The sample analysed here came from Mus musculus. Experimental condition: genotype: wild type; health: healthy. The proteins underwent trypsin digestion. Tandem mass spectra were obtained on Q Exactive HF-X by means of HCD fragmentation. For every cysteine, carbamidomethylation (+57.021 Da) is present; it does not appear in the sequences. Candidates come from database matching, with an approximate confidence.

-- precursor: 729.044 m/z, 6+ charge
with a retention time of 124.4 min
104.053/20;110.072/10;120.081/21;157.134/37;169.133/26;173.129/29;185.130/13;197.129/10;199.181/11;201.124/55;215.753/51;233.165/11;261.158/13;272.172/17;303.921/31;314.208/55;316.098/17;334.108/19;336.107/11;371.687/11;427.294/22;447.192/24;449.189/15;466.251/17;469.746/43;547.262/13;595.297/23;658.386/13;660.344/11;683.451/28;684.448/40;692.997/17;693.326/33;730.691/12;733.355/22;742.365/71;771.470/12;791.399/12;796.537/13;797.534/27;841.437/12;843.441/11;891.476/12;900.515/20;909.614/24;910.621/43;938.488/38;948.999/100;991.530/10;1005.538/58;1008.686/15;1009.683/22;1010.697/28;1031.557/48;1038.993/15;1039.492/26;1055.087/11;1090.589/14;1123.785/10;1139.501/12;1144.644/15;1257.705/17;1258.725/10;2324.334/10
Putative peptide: FLQDKDFLVGPHISLADLVAITELMHPVGGGCPVFEGHPR
Match confidence: very likely, 90%
Other contenders: none
PTMs: only the fixed ones
Elemental formula: C199H306N52O55S2
Matched intensity: 45%
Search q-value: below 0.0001
From protein: Glutathione S-transferase theta-1 (Gstt1, Q64471)
Observed mass: 4368.220 Da
Order not fixed by the main ion series: F1-L2, Q3-A16, T22-H26, P27-C32, G37-H38, P39-R40
Marked peaks:
104.053/20 [immonium M];110.072/10 [immonium H];120.081/21 [immonium F];157.134/37 [none];169.133/26 [none];173.129/29 [none];185.130/13 [none];197.129/10 [none];199.181/11 [none];201.124/55 [none];215.753/51 [none];233.165/11 [a2];261.158/13 [b2];272.172/17 [y2];303.921/31 [none];314.208/55 [internal-ISL];316.098/17 [none];334.108/19 [none];336.107/11 [none];371.687/11 [y6++];427.294/22 [none];447.192/24 [none];449.189/15 [none];466.251/17 [y4];469.746/43 [y8++];547.262/13 [none];595.297/23 [y5];658.386/13 [none];660.344/11 [none];683.451/28 [none];684.448/40 [none];692.997/17 [y19+++];693.326/33 [y19+++ isotope];730.691/12 [y20+++];733.355/22 [y14++];742.365/71 [y6];771.470/12 [none];791.399/12 [none];796.537/13 [none];797.534/27 [none];841.437/12 [y7];843.441/11 [none];891.476/12 [b16++];900.515/20 [none];909.614/24 [none];910.621/43 [none];938.488/38 [y8];948.999/100 [b17++];991.530/10 [none];1005.538/58 [b18++];1008.686/15 [none];1009.683/22 [none];1010.697/28 [none];1031.557/48 [none];1038.993/15 [y19++];1039.492/26 [y19++ isotope];1055.087/11 [b19++];1090.589/14 [b20++];1123.785/10 [none];1139.501/12 [none];1144.644/15 [none];1257.705/17 [none];1258.725/10 [none];2324.334/10 [none]
Probable co-eluting peptide: DSMLVLLPVLLNK, charge 2, m/z 727.94; its peaks: 334.108 [b3] | 447.192 [b4] | 909.614 [y8] | 1008.686 [y9]